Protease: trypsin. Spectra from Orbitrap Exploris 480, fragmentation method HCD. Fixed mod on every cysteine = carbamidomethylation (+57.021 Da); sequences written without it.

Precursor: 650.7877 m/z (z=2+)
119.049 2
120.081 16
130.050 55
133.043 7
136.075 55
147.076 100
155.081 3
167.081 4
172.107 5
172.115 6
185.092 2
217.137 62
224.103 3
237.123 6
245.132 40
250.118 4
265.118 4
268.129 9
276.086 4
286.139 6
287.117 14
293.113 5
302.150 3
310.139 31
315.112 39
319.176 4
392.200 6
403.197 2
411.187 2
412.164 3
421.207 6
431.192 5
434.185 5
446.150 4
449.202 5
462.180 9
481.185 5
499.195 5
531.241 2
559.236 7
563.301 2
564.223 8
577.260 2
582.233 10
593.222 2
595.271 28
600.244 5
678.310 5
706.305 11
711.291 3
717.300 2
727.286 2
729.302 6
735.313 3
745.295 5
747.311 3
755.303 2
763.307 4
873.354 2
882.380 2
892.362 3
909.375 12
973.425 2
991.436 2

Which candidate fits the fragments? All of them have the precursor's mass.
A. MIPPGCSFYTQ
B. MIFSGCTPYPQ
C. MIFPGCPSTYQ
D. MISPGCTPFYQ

Answer: C

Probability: 99%
Identified fragments: immonium F = 120.081; y1-NH3 = 130.050; immonium C(cam) = 133.043; immonium Y = 136.075; y1 = 147.076; internal PG = 155.081; internal PS-H2O = 167.081; internal PS = 185.092; a2 = 217.137; internal TY-CO = 237.123; b2 = 245.132; internal TY = 265.118; internal PST-H2O = 268.129; internal PST = 286.139; y2-NH3 = 293.113; internal FPG = 302.150; y2 = 310.139; internal PGC = 315.112; b3 = 392.200; y3 = 411.187; internal PGCP = 412.164; internal PSTY = 449.202; internal FPGC = 462.180; internal PGCPS = 499.195; y5-H2O = 577.260; y5 = 595.271; internal PGCPST = 600.244; a6 = 678.310; b6 = 706.305; y6 = 755.303; y8 = 909.375; b9-H2O = 973.425; b9 = 991.436